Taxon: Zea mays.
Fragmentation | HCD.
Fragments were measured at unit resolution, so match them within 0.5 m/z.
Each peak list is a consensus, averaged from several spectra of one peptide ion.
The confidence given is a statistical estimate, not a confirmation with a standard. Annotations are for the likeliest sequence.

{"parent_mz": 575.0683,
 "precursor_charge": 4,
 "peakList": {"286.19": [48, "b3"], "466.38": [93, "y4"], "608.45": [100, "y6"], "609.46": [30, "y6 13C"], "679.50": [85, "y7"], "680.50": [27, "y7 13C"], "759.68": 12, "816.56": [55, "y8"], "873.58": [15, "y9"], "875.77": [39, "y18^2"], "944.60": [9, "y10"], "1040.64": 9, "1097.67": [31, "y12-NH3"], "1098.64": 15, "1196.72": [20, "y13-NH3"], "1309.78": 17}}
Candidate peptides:
1) TALVYPDRPAVVAAGHAAAPPPR (fairly high)
Theoretical neutral mass: 2296.2440 Da | Share of listed intensity explained: 91% | Backbone bonds with an ion: 8 of 22